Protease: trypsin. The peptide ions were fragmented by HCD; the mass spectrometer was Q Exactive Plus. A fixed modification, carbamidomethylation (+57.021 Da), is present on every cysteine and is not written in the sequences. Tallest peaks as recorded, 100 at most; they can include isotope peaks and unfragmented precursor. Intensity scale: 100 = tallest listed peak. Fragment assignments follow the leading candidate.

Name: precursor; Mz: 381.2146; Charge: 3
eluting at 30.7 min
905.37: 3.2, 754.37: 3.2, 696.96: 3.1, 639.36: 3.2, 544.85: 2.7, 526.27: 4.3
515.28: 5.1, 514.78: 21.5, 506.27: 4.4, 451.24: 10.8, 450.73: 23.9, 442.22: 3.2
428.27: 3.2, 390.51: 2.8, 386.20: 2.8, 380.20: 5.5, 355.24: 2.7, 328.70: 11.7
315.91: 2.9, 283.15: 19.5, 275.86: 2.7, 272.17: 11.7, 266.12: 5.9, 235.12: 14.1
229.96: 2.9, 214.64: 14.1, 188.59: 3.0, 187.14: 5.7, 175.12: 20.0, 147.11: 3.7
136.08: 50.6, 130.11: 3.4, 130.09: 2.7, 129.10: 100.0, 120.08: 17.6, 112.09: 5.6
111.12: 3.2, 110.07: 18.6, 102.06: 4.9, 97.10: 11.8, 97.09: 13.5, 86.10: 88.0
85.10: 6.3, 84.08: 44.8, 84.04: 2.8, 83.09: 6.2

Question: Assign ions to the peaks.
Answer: y1 +R (175.12), y2 +P (272.17), y3 +R (428.27), y3^2 (214.64), y5^2 +LD (328.70), y6^2 +D (386.20), y7^2 +E (450.73), y8^2 +K (514.78), y4-NH3 (526.27), y5-NH3 (639.36), b4-NH3^2 (235.12), imm. E-H2O (84.04), imm. K-NH3 (84.08), imm. L/I (86.10), imm. E (102.06), imm. R-NH3 (112.09), y7^2 13C (451.24), y8^2 13C (515.28)

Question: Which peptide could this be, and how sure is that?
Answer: LKEDLDRPR (prob. 0.99)

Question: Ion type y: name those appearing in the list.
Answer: y1, y2, y3, y5, y6, y7 and y8.

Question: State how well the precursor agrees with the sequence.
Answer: theoretical_mz=381.2157; error=-2.8 ppm.

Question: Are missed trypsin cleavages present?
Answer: 1, C-terminal to K2.

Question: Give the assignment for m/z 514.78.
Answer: You are looking at y8^2 at m/z 514.78, which corresponds to the last 8 residues (KEDLDRPR), charge 2+.